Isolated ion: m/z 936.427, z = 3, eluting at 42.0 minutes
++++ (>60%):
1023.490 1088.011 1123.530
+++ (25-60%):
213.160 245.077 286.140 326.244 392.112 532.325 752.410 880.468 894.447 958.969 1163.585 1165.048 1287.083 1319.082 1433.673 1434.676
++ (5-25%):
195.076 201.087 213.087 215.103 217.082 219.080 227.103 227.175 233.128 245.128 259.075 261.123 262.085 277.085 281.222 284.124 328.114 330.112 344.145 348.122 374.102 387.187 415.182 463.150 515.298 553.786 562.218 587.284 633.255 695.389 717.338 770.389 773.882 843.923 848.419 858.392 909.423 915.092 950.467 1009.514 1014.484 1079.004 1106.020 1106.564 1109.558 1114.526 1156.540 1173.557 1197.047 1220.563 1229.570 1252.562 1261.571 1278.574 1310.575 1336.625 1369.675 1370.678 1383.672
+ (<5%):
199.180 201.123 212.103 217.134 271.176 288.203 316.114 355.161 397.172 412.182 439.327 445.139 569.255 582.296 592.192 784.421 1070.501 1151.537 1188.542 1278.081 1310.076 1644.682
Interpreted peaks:
288.203 y2 +LR
532.325 y4 +PF
695.389 y5 +Y
752.410 y6 +G
880.468 y7 +Q
1009.514 y8 +E
1106.564 y9 +P
553.786 y9^2
1163.585 y10 +G
582.296 y10^2
1383.672 y12 +GY
770.389 y13^2 +R
843.923 y14^2 +F
894.447 y15^2 +T
958.969 y16^2 +E
1023.490 y17^2 +E
1088.011 y18^2 +E
1123.530 y19^2 +A
1197.047 y20^2 +M[Oxidation]
1261.571 y21^2 +E
1319.082 y22^2 +D
286.140 b3 +AVD
415.182 b4 +E
562.218 b5 +M[Oxidation]
633.255 b6 +A
1644.682 b14
271.176 y2-17
515.298 y4-17
1014.484 y17-18^2
1079.004 y18-18^2
1114.526 y19-18^2
1165.048 y20-64^2
1188.542 y20-17^2
1229.570 y21-64^2
1252.562 y21-18^2
1287.083 y22-64^2
1310.076 y22-18^2
1310.575 y22-17^2
397.172 b4-18
569.255 b6-64
387.187 a4
915.092 p-64^3
201.087 AE internal
215.103 VD internal
217.082 DE-28 internal
217.134 PF-28 internal
219.080 M[Oxidation]A internal
227.103 PE internal
233.128 YP-28 internal
245.077 DE internal
245.128 PF internal
259.075 EM[Oxidation]-18 internal
261.123 YP internal
277.085 EM[Oxidation] internal
284.124 GPE internal
330.112 EM[Oxidation]A-18 internal
344.145 VDE internal
348.122 EM[Oxidation]A internal
355.161 PEQ internal
374.102 DEM[Oxidation]-18 internal
392.112 DEM[Oxidation] internal
412.182 GPEQ internal
463.150 DEM[Oxidation]A internal
Peptide call: AVDEM[Oxidation]AEEETFRGYGPEQGYPFLR (almost certain, 99%)
Matched intensity: 73%
Backbone bonds with an ion: 19 of 23
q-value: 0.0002
Species: Methanothermobacter thermautotrophicus
Neutral mass: 2806.259 Da
Order not shown by the fragments: A1-V2, G13-Y14, P21-F22, L23-R24

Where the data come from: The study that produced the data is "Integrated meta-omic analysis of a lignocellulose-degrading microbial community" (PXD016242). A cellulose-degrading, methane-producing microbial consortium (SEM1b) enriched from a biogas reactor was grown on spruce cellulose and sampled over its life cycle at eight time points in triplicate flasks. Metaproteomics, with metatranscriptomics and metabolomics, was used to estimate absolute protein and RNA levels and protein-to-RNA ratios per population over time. Enzymatic digestion was performed using trypsin. The measurements used Q Exactive as the mass spectrometer and HCD for fragmentation.